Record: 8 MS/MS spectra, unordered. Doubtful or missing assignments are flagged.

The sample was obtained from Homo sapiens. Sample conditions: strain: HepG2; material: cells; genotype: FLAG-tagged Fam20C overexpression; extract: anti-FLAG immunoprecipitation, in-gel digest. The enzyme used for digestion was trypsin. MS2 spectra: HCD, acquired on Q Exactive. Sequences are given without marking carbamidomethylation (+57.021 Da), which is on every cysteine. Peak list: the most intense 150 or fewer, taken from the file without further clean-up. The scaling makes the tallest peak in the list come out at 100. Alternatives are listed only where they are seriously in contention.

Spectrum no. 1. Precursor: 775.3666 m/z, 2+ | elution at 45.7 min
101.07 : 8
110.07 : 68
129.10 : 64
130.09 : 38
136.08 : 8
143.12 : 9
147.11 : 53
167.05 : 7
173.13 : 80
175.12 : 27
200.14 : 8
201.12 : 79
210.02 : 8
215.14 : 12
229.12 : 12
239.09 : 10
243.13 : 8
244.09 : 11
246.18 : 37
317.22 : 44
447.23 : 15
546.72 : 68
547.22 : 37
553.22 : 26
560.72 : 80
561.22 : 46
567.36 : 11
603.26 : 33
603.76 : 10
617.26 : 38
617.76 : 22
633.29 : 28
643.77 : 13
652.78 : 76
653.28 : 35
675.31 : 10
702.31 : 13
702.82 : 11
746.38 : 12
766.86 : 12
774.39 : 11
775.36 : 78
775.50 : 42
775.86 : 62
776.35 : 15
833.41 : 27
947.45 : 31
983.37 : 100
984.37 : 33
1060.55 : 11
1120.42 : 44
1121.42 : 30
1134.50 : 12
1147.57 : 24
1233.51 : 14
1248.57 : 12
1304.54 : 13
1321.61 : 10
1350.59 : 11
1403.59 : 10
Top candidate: SLTNDWEDHLAVK with a sodium ion in place of a proton (+21.982 Da); the site is not settled
ID confidence: probable, 90%
Precursor neutral mass: 1548.719 Da
Fragment matches:
  147.11 y1
  246.18 y2
  317.22 y3
  567.36 y5
  1134.50 y9
  1248.57 y10
  675.31 y11^2+
  201.12 b2
  553.22 b5
  983.37 b8
  1120.42 b9
  560.72 b9^2+
  1233.51 b10
  617.26 b10^2+
  1304.54 b11
  652.78 b11^2+
  1403.59 b12
  702.31 b12^2+
  129.10 y1-H2O
  130.09 y1-NH3
  643.77 b11-H2O^2+
  173.13 a2
  766.86 precursor-NH3^2+
  215.14 internal LT
  110.07 imm H
  617.76 b10^2+ isotope
  653.28 b11^2+ isotope
  984.37 b8 isotope
  1121.42 b9 isotope

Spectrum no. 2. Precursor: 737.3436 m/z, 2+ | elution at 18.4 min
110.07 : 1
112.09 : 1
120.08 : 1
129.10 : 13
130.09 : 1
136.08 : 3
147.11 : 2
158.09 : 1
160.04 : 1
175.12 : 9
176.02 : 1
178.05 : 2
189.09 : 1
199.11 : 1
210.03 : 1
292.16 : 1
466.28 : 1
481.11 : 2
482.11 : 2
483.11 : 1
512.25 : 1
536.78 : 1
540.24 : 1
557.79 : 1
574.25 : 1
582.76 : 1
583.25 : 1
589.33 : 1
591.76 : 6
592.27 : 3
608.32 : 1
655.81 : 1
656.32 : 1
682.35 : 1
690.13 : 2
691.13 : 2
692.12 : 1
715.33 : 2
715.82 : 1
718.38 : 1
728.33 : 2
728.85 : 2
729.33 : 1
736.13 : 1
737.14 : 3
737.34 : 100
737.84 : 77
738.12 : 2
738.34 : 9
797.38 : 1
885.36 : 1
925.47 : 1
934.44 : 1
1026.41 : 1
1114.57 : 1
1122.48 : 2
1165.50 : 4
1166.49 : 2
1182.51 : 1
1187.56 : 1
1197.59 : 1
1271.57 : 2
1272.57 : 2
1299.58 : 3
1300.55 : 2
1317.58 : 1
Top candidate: YKPESEELTAER with a sodium ion in place of a proton (+21.982 Da) (unlocalised)
ID confidence: probable, 90%
Species: Homo sapiens
Precursor neutral mass: 1472.673 Da
Fragment matches:
  175.12 y1
  589.33 y5
  718.38 y6
  934.44 y8
  1182.51 y10
  591.76 y10^2+
  655.81 y11^2+
  292.16 b2
  540.24 b4
  885.36 b7
  1299.58 b11
  158.09 y1-NH3
  1165.50 y10-NH3
  582.76 y10-H2O^2+
  583.25 y10-NH3^2+
  1271.57 a11
  728.33 precursor-H2O^2+
  737.34 precursor^2+
  112.09 imm R-NH3
  136.08 imm Y
  592.27 y10^2+ isotope
  656.32 y11^2+ isotope
  737.84 precursor^2+ isotope
  738.34 precursor^2+ 2nd isotope
  1272.57 a11 isotope

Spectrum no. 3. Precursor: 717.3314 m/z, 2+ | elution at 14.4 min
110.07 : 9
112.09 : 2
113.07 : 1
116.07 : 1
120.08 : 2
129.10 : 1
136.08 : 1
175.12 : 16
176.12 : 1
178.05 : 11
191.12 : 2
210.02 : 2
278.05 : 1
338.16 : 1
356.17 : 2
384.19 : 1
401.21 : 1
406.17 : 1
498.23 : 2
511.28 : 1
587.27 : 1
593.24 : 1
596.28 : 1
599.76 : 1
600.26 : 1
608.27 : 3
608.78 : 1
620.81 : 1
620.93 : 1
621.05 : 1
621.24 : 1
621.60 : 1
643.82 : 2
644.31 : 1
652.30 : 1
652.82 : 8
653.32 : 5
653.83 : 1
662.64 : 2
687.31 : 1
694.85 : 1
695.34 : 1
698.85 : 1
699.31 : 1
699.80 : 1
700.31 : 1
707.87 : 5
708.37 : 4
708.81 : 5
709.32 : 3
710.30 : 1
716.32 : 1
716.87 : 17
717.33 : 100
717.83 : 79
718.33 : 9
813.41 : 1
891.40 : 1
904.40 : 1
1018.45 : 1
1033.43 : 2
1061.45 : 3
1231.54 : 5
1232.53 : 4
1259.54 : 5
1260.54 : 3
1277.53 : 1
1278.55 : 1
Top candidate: AFHNEAQVNPER with a sodium ion in place of a proton (+21.982 Da); the site is not settled
ID confidence: possible, 40%
Precursor neutral mass: 1432.648 Da
Fragment matches:
  175.12 y1
  401.21 y3
  813.41 y7
  608.27 y10^2+
  356.17 b3
  621.24 b5
  1033.43 b9
  1259.54 b11
  384.19 y3-NH3
  498.23 y4-NH3
  1061.45 y9-NH3
  599.76 y10-NH3^2+
  338.16 b3-H2O
  191.12 a2
  593.24 a5
  1231.54 a11
  708.81 precursor-NH3^2+
  717.33 precursor^2+
  110.07 imm H
  112.09 imm R-NH3
  120.08 imm F
  176.12 y1 isotope
  608.78 y10^2+ isotope
  709.32 precursor-NH3^2+ isotope
  717.83 precursor^2+ isotope
  718.33 precursor^2+ 2nd isotope
  1260.54 b11 isotope

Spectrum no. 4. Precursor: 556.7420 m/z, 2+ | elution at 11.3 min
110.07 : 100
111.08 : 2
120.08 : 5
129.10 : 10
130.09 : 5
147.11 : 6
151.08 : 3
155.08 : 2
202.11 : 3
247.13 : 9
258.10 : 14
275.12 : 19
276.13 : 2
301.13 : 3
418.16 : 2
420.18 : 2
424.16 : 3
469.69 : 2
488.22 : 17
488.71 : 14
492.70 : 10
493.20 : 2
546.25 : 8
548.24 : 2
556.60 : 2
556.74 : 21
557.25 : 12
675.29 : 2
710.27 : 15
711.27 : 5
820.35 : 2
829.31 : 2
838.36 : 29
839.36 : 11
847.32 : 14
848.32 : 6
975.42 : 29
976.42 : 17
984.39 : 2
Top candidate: HHYETFEK + a sodium ion in place of a proton (+21.982 Da) (site open)
ID confidence: probable, 90%
Species: Homo sapiens
Precursor neutral mass: 1111.469 Da
Fragment matches:
  147.11 y1
  546.25 y4
  675.29 y5
  838.36 y6
  975.42 y7
  488.22 y7^2+
  275.12 b2
  129.10 y1-H2O
  130.09 y1-NH3
  820.35 y6-H2O
  420.18 b3-H2O
  247.13 a2
  556.74 precursor^2+
  301.13 internal HY
  110.07 imm H
  120.08 imm F
  111.08 imm H isotope
  276.13 b2 isotope
  488.71 y7^2+ isotope
  557.25 precursor^2+ isotope
  839.36 y6 isotope
  976.42 y7 isotope

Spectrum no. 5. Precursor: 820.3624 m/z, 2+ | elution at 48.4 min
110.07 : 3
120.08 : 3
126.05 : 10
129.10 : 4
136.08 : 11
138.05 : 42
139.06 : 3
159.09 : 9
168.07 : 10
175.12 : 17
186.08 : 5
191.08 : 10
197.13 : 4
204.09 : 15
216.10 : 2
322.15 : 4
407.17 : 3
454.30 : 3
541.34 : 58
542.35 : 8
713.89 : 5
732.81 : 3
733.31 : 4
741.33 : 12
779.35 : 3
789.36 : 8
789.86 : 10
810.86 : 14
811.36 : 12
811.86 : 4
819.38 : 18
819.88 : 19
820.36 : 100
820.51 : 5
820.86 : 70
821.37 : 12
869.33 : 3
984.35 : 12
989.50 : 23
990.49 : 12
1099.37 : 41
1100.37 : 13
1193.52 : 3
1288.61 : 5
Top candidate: unidentified
Precursor neutral mass: 1638.710 Da

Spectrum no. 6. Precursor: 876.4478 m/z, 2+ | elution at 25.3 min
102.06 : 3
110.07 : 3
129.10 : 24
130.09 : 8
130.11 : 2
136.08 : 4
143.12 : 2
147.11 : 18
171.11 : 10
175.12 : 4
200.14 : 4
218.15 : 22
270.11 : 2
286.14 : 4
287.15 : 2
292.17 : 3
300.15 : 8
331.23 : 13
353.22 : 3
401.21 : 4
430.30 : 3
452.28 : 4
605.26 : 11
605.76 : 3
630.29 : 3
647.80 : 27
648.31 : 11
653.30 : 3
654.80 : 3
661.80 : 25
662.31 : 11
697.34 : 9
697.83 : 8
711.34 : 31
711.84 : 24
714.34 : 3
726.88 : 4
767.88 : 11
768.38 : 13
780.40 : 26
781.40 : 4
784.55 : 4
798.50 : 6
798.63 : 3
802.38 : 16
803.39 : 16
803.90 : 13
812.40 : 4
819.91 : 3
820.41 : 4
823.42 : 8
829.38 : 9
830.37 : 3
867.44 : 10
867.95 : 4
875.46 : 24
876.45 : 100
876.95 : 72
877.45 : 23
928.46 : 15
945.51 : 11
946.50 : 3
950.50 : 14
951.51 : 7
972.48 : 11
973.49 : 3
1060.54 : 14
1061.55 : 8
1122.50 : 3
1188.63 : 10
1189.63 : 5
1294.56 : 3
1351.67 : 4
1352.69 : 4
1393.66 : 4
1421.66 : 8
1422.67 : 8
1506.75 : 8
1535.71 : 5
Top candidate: LGETYKDHENIVIAK with a sodium ion in place of a proton (+21.982 Da); the site is not settled
ID confidence: probable, 90%
Species: Homo sapiens
Precursor neutral mass: 1750.881 Da
Fragment matches:
  147.11 y1
  218.15 y2
  331.23 y3
  430.30 y4
  945.51 y8
  1060.54 y9
  1188.63 y10
  1351.67 y11
  726.88 y12^2+
  819.91 y14^2+
  171.11 b2
  300.15 b3
  401.21 b4
  605.26 b10^2+
  661.80 b11^2+
  1421.66 b12
  711.34 b12^2+
  767.88 b13^2+
  803.39 b14^2+
  129.10 y1-H2O
  130.09 y1-NH3
  200.14 y2-H2O
  653.30 b11-NH3^2+
  143.12 a2
  867.44 precursor-H2O^2+
  876.45 precursor^2+
  292.17 internal YK
  102.06 imm E
  110.07 imm H
  136.08 imm Y
  130.11 y1-H2O isotope
  605.76 b10^2+ isotope
  662.31 b11^2+ isotope
  711.84 b12^2+ isotope
  768.38 b13^2+ isotope
  803.90 b14^2+ isotope
  820.41 y14^2+ isotope
  867.95 precursor-H2O^2+ isotope
  876.95 precursor^2+ isotope
  877.45 precursor^2+ 2nd isotope
  1061.55 y9 isotope
  1189.63 y10 isotope
  1422.67 b12 isotope

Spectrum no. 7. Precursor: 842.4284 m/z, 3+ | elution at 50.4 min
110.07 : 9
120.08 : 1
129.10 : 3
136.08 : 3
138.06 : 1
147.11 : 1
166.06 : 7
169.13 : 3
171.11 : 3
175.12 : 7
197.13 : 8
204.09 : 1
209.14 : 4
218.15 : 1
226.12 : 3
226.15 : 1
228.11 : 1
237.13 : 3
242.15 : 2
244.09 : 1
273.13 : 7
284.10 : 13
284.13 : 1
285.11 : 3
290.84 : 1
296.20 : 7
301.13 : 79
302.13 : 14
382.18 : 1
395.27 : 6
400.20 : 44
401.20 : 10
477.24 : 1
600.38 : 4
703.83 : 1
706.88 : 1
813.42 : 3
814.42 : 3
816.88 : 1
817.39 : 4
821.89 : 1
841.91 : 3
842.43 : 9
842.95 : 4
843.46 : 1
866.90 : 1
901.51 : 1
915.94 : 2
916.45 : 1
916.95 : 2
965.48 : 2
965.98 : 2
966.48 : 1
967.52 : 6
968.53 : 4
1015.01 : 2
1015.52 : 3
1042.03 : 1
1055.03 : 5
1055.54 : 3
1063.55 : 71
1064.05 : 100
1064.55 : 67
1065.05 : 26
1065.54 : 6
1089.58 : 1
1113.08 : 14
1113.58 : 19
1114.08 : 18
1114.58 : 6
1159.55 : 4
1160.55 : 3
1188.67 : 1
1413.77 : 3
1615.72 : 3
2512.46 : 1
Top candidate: YHVPVVVVPEGSASDTHEQAILR with a sodium ion in place of a proton (+21.982 Da); the site is not settled
ID confidence: possible, 40%
Precursor neutral mass: 2524.263 Da
Fragment matches:
  175.12 y1
  600.38 y5
  967.52 y8
  703.83 y13^2+
  816.88 y15^2+
  915.94 y17^2+
  965.48 y18^2+
  1015.01 y19^2+
  1063.55 y20^2+
  1113.08 y21^2+
  301.13 b2
  400.20 b3
  1615.72 y15-NH3
  1055.03 y20-NH3^2+
  382.18 b3-H2O
  273.13 a2
  842.43 precursor^3+
  169.13 internal VP-CO
  197.13 internal VP
  209.14 internal HV-CO
  237.13 internal HV
  296.20 internal VPV
  395.27 internal VPVV
  110.07 imm H
  136.08 imm Y
  302.13 b2 isotope
  401.20 b3 isotope
  916.45 y17^2+ isotope
  916.95 y17^2+ 2nd isotope
  965.98 y18^2+ isotope
  966.48 y18^2+ 2nd isotope
  968.53 y8 isotope
  1055.54 y20-NH3^2+ isotope
  1064.05 y20^2+ isotope
  1064.55 y20^2+ 2nd isotope
  1065.05 y20^2+ 3rd isotope
  1113.58 y21^2+ isotope
  1114.08 y21^2+ 2nd isotope
  1114.58 y21^2+ 3rd isotope

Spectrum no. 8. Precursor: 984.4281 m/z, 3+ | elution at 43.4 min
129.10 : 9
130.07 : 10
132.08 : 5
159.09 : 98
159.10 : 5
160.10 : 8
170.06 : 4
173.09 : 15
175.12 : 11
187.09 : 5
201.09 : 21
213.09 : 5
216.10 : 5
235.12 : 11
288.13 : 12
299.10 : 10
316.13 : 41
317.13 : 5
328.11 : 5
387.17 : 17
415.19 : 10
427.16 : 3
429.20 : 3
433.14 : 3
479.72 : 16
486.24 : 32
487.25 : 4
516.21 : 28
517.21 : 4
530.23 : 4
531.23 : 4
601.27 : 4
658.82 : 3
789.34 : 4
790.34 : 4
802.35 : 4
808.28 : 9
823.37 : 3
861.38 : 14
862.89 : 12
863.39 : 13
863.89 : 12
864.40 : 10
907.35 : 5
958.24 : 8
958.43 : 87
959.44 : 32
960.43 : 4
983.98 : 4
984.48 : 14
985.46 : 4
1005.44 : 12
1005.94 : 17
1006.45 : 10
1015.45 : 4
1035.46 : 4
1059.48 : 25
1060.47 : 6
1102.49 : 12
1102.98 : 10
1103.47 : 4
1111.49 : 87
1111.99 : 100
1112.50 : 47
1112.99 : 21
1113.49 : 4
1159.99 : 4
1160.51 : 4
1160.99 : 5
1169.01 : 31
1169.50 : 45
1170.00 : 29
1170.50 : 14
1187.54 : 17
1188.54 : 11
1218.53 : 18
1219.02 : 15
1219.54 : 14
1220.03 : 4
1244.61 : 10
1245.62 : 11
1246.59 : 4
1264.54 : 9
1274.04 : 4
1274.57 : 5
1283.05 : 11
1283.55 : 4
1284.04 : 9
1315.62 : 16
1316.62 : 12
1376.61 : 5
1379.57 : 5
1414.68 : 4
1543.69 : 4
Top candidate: AEWEVDPDYCE[Methyl]EVKQTPPYDSSHR
ID confidence: possible, 45%
Other candidates: AEWEVDPDYCEE[Methyl]VKQTPPYDSSHR, possible, 45%
Species: Homo sapiens
Precursor neutral mass: 2950.262 Da
Fragment matches for the first candidate:
  175.12 y1
  486.24 y4
  601.27 y5
  861.38 y7
  958.43 y8
  479.72 y8^2+
  1059.48 y9
  1187.54 y10
  1315.62 y11
  1414.68 y12
  1005.44 y16^2+
  1111.49 y18^2+
  1169.01 y19^2+
  1218.53 y20^2+
  1283.05 y21^2+
  201.09 b2
  387.17 b3
  516.21 b4
  1102.49 y18-H2O^2+
  1159.99 y19-H2O^2+
  1274.04 y21-H2O^2+
  1274.57 y21-NH3^2+
  173.09 a2
  213.09 internal DP
  288.13 internal EW-CO
  316.13 internal EW
  328.11 internal DPD
  415.19 internal WEV
  427.16 internal DSSH
  433.14 internal CE[Methyl]E
  808.28 internal PDYCE[Methyl]E
  159.09 imm W
  160.10 imm W isotope
  317.13 internal EW isotope
  487.25 y4 isotope
  517.21 b4 isotope
  959.44 y8 isotope
  960.43 y8 2nd isotope
  1005.94 y16^2+ isotope
  1006.45 y16^2+ 2nd isotope
  1111.99 y18^2+ isotope
  1112.50 y18^2+ 2nd isotope
  1169.50 y19^2+ isotope
  1170.00 y19^2+ 2nd isotope
  1170.50 y19^2+ 3rd isotope
  1188.54 y10 isotope
  1283.55 y21^2+ isotope
  1284.04 y21^2+ 2nd isotope
  1316.62 y11 isotope